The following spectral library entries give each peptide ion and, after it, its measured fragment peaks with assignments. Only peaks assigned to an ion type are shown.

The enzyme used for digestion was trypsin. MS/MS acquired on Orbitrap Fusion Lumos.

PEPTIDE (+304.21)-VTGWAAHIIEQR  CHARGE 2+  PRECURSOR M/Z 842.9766
#1 1281.67[100%] y11
#2 404.28[70%] b1
#3 303.18[55%] y2
#4 890.50[49%] b6
#5 1180.62[43%] y10
#6 514.28[40%] b7^2
#7 833.97[29%] p-18^2
#8 937.52[24%] y8
#9 376.29[24%] a1
#10 505.33[23%] b2
#11 795.44[22%] y6
#12 866.48[19%] y7
#13 305.21[17%] cleaved tag
#14 1027.57[17%] b7
Reliability: 0.99

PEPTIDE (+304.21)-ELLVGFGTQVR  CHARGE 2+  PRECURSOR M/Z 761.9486
#1 434.26[100%] b1
#2 1089.64[89%] y10
#3 660.42[84%] b3
#4 547.34[72%] b2
#5 863.47[67%] y8
#6 764.40[67%] y7
#7 759.49[62%] b4
#8 816.51[49%] b5
#9 976.55[48%] y9
#10 175.12[35%] y1
#11 519.35[22%] a2
#12 305.21[20%] cleaved tag
#13 560.31[20%] y5
#14 752.94[19%] p-18^2
#15 963.58[18%] b6
#16 406.26[18%] a1
#17 747.38[17%] y7-17
#18 1020.61[15%] b7
#19 257.16[12%] y2-17
#20 1121.65[12%] b8
#21 1249.71[12%] b9
#22 632.43[10%] a3
Reliability: 0.99

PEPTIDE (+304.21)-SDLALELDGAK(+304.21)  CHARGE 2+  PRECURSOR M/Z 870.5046
#1 579.38[100%] y3
#2 507.27[91%] b2
#3 451.32[87%] y1
#4 1161.63[74%] b8
#5 933.52[68%] b6
#6 691.39[64%] b4
#7 305.21[48%] cleaved tag
#8 804.48[47%] b5
#9 620.36[46%] b3
#10 694.41[40%] y4
#11 807.49[36%] y5
#12 936.53[35%] y6
#13 392.25[35%] b1
#14 1046.61[30%] b7
#15 1049.62[29%] y7
#16 1120.66[22%] y8
#17 1218.66[19%] b9
Reliability: 0.99

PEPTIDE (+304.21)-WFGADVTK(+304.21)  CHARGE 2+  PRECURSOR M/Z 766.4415
#1 491.29[100%] b1
#2 881.45[96%] b5
#3 1041.59[69%] y7
#4 451.32[68%] y1
#5 651.44[62%] y3
#6 463.30[57%] a1
#7 552.37[57%] y2
#8 894.52[55%] y6
#9 305.21[49%] cleaved tag
#10 980.52[44%] b6
#11 638.36[41%] b2
#12 695.38[25%] b3
#13 1081.56[25%] b7
#14 837.50[18%] y5
#15 610.37[14%] a2
#16 757.44[8%] p-18^2
#17 748.45[6%] y4-18
#18 952.52[6%] a6
#19 1023.58[5%] y7-18
Reliability: 0.99

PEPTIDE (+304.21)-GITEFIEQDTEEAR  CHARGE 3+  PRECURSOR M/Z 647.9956
#1 705.41[100%] b4
#2 852.48[55%] b5
#3 120.08[55%] imm F
#4 977.42[38%] y8
#5 605.28[28%] y5
#6 848.37[24%] y7
#7 720.31[22%] y6
#8 475.32[17%] b2
#9 576.37[14%] b3
#10 1090.50[14%] y9
#11 375.20[14%] y3
#12 959.41[14%] y8-18
#13 824.49[12%] a5
#14 175.12[12%] y1
#15 831.35[11%] y7-17
#16 246.16[11%] y2
#17 687.40[11%] b4-18
#18 558.36[10%] b3-18
#19 362.24[9%] b1
#20 965.56[9%] b6
#21 305.22[8%] cleaved tag
#22 677.42[7%] a4
#23 1094.59[7%] b7
Reliability: 0.99

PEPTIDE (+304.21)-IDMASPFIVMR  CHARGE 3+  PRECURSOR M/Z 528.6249
#1 762.43[100%] y6
#2 533.32[99%] b2
#3 665.38[95%] y5
#4 664.36[78%] b3
#5 518.31[56%] y4
#6 735.40[49%] b4
#7 405.22[35%] y3
#8 418.30[32%] b1
#9 804.42[26%] b5-18
#10 175.12[23%] y1
#11 381.72[19%] y6^2
Reliability: 0.99